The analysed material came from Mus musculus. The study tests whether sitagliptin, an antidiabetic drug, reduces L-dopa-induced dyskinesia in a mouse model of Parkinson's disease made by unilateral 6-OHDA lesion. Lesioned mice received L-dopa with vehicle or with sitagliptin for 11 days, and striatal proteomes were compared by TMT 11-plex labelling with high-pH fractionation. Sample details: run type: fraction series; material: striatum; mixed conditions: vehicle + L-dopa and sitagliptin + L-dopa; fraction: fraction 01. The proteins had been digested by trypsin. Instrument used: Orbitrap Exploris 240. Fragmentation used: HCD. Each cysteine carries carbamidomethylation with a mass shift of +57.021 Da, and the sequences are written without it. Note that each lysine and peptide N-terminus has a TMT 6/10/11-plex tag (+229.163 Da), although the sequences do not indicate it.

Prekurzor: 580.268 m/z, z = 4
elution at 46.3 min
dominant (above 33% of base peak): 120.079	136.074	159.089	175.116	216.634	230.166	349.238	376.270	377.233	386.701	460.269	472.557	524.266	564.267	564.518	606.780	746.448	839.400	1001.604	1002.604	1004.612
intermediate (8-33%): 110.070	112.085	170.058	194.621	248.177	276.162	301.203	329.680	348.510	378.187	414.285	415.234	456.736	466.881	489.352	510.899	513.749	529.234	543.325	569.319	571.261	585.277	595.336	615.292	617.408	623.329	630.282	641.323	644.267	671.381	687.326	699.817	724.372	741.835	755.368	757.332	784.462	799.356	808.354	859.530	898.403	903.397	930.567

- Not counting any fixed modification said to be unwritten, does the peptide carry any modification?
  Yes, it bears oxidation on M2.

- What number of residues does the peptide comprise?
  16 residues long.

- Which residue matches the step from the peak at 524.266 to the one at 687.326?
  Observed difference: 163.060. Matching residue: tyrosine (Y). Residue mass: 163.063.

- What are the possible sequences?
  FM[Oxidation]YTDWADRDNPETRR
Certainty: 0.99
Alternative assignments: none

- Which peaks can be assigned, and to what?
  112.09 R-NH3 immonium; 120.08 F immonium; 136.07 Y immonium; 159.09 W immonium; 175.12 y1; 216.63 y3 2+; 230.17 cleaved tag; 329.68 y5 2+; 348.51 y8 3+; 349.24 a1; 377.23 b1; 378.19 y6-NH3 2+; 386.70 y6 2+; 415.23 y3-NH3; 460.27 b2-CH4SO; 472.56 y11 3+; 510.90 y12 3+; 513.75 y8-NH3 2+; 524.27 b2; 564.27 parent-CH4SO 4+; 564.52 parent-CH4SO 4+ isotope; 571.26 y9-NH3 2+; 606.78 y10-NH3 2+; 615.29 y10 2+; 623.33 b3-CH4SO; 641.32 y5-NH3; 687.33 b3; 699.82 y11-NH3 2+; 724.37 b4-CH4SO; 755.37 y6-NH3; 757.33 y12-NH3 2+; 839.40 b5-CH4SO; 903.40 b5

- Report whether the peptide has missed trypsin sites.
  n = 2; after R9 and R15.

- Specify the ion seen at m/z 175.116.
  Peak at m/z 175.116, assigned y1: the last residue (R), charge 1+.